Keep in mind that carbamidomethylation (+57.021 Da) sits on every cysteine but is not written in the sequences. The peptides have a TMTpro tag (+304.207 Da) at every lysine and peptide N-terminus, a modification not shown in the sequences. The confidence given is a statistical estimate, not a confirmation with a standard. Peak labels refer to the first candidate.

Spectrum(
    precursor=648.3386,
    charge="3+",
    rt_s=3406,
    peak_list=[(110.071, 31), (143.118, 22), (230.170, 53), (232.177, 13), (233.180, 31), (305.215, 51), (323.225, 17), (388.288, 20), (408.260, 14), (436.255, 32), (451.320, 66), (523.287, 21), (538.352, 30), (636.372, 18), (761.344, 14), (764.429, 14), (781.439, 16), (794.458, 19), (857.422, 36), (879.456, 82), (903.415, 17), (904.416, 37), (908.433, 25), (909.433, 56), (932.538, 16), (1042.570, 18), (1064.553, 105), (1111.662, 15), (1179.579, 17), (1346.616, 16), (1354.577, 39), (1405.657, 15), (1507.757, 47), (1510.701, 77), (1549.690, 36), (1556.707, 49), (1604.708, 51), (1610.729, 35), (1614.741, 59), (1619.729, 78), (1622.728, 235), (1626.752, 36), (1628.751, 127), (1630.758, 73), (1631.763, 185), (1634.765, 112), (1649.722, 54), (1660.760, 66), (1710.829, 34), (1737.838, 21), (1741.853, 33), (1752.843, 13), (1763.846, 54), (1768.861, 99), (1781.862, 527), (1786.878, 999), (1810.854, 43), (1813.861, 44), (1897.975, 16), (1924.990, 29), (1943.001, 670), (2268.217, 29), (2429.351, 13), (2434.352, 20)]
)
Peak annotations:
m/z 305.215: intact tag
m/z 408.260: a1
m/z 436.255: b1
m/z 451.320: y1
m/z 523.287: b2
m/z 538.352: y2
m/z 636.372: b3
m/z 764.429: b4
m/z 1042.570: y8
m/z 1179.579: y9
m/z 1405.657: b11
m/z 1507.757: y12
m/z 1943.001: parent
ID: MSLQDTSGSATSK + a sodium ion in place of a proton (+21.982 Da) (site open)
Probability: 0.40
Close rivals: other - 0.60
Neutral mass: 1941.994 Da

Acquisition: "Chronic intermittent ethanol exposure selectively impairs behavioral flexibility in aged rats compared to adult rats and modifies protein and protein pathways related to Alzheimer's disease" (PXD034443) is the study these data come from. The sample analysed here came from Rattus norvegicus. Sample details: material: hippocampus; time: young adult (8 weeks old at start); tmt mix: ethanol gavage and water gavage rats; fraction: 5. Proteins were proteolysed with trypsin. The mass spectrometer used for acquisition was Q Exactive HF.